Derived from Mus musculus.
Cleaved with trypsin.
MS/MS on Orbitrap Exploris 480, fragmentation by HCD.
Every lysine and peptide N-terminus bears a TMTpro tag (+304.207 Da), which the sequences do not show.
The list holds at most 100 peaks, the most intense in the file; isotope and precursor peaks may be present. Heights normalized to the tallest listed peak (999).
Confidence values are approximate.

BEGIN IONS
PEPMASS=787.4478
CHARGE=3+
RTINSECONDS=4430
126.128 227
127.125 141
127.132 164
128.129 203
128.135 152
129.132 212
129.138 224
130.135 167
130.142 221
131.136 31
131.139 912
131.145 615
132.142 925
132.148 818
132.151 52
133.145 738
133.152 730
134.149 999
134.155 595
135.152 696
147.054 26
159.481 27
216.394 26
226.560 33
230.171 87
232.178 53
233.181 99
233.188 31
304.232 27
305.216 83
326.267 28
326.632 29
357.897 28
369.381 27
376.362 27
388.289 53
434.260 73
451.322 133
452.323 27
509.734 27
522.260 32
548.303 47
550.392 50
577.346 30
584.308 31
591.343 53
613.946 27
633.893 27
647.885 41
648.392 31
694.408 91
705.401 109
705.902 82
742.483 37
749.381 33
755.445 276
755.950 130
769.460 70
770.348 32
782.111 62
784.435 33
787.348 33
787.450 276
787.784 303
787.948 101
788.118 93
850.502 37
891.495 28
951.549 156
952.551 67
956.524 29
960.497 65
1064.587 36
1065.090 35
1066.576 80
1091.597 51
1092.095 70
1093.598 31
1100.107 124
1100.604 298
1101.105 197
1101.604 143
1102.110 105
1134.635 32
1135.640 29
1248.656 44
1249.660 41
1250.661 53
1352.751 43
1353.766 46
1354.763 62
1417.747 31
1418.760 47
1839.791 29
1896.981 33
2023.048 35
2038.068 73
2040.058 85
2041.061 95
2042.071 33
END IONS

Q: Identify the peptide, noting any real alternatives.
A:
1. ENSNKIDTGVNEK (high)

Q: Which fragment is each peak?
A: 451.322 (y1 +K) | 694.408 (y3 +NE) | 850.502 (y5 +GV) | 951.549 (y6 +T) | 1066.576 (y7 +D) | 434.260 (b1 +E) | 548.303 (b2 +N) | 749.381 (b4 +SN) | 591.343 (b5++ +K) | 647.885 (b6++ +I) | 705.401 (b7++ +D) | 784.435 (b9++ +TG) | 787.450 (prec+++) | 305.216 (whole tag) | 126.128 (reporter) | 127.125 (reporter) | 127.132 (reporter) | 128.129 (reporter) | 128.135 (reporter) | 129.132 (reporter) | 129.138 (reporter) | 130.135 (reporter) | 130.142 (reporter) | 131.136 (reporter) | 131.139 (reporter) | 131.145 (reporter) | 132.142 (reporter) | 132.148 (reporter) | 132.151 (reporter) | 133.145 (reporter) | 133.152 (reporter) | 134.149 (reporter) | 134.155 (reporter) | 135.152 (reporter) | 452.323 (y1 M+1) | 648.392 (b6++ M+1) | 705.902 (b7++ M+1) | 787.784 (prec+++ M+1) | 788.118 (prec+++ M+2) | 952.551 (y6 M+1)